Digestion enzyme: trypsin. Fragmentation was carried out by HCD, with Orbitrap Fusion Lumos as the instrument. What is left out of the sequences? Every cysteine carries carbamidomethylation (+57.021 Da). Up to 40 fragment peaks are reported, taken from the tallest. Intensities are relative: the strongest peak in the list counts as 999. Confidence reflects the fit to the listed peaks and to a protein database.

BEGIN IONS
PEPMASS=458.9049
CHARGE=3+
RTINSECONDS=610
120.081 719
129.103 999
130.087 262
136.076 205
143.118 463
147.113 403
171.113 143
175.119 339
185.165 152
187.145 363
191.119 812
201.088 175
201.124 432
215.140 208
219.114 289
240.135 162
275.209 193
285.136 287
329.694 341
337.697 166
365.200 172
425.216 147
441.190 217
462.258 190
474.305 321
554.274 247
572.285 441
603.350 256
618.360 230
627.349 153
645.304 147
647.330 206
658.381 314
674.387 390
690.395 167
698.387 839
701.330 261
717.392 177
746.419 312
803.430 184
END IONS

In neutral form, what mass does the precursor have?
That works out to 1373.693 Da: (m/z − 1.00728) × 3.

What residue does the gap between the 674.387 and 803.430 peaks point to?
Gap 129.043: glutamate (E), residue mass 129.043.

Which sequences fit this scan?
HFSSLEAEAQKK
Estimated probability: 0.99

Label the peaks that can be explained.
120.081 immonium F, 129.103 y1-H2O+, 130.087 y1-NH3+, 147.113 y1+, 275.209 y2+, 285.136 b2+, 337.697 y6++, 441.190 b4-H2O+, 474.305 y4+, 554.274 b5-H2O+, 572.285 b5+, 603.350 y5+, 674.387 y6+, 701.330 b6+, 803.430 y7+

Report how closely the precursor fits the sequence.
Expected m/z 458.9053; deviation -0.8 ppm.

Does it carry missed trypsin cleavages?
n = 1; after K11.

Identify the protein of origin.
Centrosomal protein of 164 kDa (CEP164, Q9UPV0), residues 1028 to 1039.

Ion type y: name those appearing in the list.
y1, y2, y4, y5, y6 and y7.